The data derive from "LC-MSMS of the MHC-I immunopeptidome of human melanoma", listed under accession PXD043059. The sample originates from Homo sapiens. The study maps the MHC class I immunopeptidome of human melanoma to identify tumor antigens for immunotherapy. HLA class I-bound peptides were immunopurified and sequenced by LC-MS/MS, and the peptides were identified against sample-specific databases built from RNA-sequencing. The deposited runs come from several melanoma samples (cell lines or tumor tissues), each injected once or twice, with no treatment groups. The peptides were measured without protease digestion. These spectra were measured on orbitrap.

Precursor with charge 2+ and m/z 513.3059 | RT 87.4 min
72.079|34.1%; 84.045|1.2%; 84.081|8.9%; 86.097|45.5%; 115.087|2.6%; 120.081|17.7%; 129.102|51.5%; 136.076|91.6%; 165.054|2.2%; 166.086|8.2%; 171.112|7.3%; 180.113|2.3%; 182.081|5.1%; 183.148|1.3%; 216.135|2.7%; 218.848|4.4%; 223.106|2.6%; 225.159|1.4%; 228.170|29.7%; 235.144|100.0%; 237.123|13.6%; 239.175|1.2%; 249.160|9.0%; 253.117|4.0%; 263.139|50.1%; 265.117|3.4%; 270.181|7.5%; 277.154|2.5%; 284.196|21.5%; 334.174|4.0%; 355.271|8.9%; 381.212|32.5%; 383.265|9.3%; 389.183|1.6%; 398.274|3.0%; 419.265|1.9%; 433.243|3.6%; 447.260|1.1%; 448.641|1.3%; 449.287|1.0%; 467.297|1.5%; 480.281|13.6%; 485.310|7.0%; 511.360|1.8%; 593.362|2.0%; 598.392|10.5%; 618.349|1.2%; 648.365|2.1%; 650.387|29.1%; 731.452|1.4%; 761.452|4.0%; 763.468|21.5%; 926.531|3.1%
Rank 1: VYLGLKVFS
Estimated probability: 99%
Chemical formula: C51H80N10O12; Precursor mass error: +1.5 ppm; Matched intensity: 72%; Backbone bonds with an ion: 6 of 8; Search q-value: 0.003; Protein match: High affinity cAMP-specific and IBMX-insensitive 3',5'-cyclic phosphodiesterase 8B (PDE8B, O95263); Position in protein: 574-582; Organism: Homo sapiens; Order taken from the database: K6-V7, F8-S9
Peaks accounted for:
imm(V) 72.079
imm(K-NH3) 84.081
imm(L/I) 86.097
imm(F) 120.081
imm(Y) 136.076
int. LG 171.112
int. KV 228.170
a2+ 235.144
int. YL-CO 249.160
y2+ 253.117
b2+ 263.139
int. YL 277.154
int. LGL 284.196
y3-H2O+ 334.174
int. GLKV 398.274
b4+ 433.243
int. YLGL 447.260
y4+ 480.281
y5+ 593.362
y6+ 650.387
y7+ 763.468
y8+ 926.531